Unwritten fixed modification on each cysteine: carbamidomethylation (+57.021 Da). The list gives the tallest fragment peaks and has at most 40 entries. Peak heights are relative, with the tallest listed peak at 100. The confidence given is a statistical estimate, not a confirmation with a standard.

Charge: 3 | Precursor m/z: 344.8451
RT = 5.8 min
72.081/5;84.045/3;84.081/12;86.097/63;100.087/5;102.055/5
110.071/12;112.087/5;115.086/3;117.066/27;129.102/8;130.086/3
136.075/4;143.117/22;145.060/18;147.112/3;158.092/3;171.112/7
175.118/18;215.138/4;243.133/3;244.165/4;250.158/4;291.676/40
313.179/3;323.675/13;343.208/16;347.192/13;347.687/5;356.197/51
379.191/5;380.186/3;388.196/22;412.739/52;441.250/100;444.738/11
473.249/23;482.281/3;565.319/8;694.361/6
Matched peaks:
y1: 175.118
y3: 343.208
y4++: 250.158
y5++: 323.675
y6++: 388.196
y7++: 444.738
y8++: 473.249
b2: 145.060
y1-NH3: 158.092
y4-NH3: 482.281
y5-CH4SO++: 291.676
y6-CH4SO++: 356.197
y6-H2O++: 379.191
y7-CH4SO++: 412.739
y8-CH4SO++: 441.250
a2: 117.066
Imm-E-H2O: 84.045
Imm-L/I: 86.097
Imm-E: 102.055
Imm-R-NH3: 112.087
Shortlist:
1. SGLEM[Oxidation]RPAR [99%]
PTMs: oxidation on M5
Calculated mass: 1031.5182 Da
Bonds covered: 7 of 8
Observed mass: 1031.513 Da
Residues whose order the peaks leave open: P7-A8

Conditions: The material is from Mus musculus. Recorded for this sample: genotype: wild type; treatment: anti-MCCA antibody pull-down. Proteolytic enzyme: trypsin. MS/MS on Q Exactive, fragmentation by HCD.